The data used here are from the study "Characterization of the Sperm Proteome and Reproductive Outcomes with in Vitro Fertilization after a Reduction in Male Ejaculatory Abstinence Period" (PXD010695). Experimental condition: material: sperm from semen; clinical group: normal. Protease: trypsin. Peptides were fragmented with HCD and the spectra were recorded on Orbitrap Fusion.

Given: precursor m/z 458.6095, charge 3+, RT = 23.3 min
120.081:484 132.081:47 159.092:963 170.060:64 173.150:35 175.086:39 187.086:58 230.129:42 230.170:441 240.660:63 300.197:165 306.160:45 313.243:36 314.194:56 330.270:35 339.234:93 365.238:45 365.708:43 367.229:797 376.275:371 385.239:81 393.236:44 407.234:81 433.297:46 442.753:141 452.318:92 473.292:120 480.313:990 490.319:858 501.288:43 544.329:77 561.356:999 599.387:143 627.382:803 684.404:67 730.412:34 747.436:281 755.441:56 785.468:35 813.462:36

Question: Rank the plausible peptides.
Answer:
1. (+229.16)-HLFWANK(+229.16)	99%

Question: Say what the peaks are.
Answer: 561.356 [y3]; 480.313 [b2]; 159.092 [W immonium]; 490.319 [y2]; 627.382 [b3]; 367.229 [b1]; 120.081 [F immonium]; 230.170 [cleaved tag]; 376.275 [y1]; 747.436 [y4]; 599.387 [a3]; 442.753 [b5++]; 473.292 [y2-NH3]; 339.234 [a1]; 452.318 [a2]; 407.234 [b4++]; 544.329 [y3-NH3]; 240.660 [b2++]; 314.194 [b3++]; 365.708 [y4-NH3++]; 813.462 [b4]; 785.468 [a4]; 730.412 [y4-NH3]

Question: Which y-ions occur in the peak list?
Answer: y1, y2, y3 and y4.